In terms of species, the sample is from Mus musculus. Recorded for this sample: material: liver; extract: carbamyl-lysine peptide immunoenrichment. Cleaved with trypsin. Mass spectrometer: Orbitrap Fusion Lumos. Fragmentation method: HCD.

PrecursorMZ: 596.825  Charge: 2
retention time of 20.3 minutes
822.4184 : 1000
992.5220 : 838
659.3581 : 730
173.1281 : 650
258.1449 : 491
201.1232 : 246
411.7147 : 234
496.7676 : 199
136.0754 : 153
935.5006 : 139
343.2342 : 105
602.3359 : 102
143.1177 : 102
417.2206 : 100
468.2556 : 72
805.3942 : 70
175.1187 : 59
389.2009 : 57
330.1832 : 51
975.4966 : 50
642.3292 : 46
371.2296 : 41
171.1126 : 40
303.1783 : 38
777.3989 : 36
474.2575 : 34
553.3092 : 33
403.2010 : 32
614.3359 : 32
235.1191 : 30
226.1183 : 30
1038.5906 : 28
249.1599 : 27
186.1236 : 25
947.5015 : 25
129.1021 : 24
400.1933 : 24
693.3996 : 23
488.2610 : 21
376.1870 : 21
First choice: SLGLYGK(+57.02)NQR (confidence 90%)
Mods: carbamidomethylation on K7
Molecular formula: C51H85N17O16
Monoisotopic mass: 1191.6360 Da
Explained intensity: 93%
Bond coverage: 9 of 9
Explained peaks: 136.0754 imm(Y) | 143.1177 internal LG-CO | 171.1126 internal LG | 173.1281 a2 | 175.1187 y1 | 201.1232 b2 | 258.1449 b3 | 303.1783 y2 | 330.1832 y5++ | 343.2342 a4 | 371.2296 b4 | 400.1933 y3-NH3 | 403.2010 y6-NH3++ | 411.7147 y6++ | 417.2206 y3 | 468.2556 y7++ | 496.7676 y8++ | 553.3092 y9++ | 602.3359 y4 | 642.3292 y5-NH3 | 659.3581 y5 | 805.3942 y6-NH3 | 822.4184 y6 | 935.5006 y7 | 975.4966 y8-NH3 | 992.5220 y8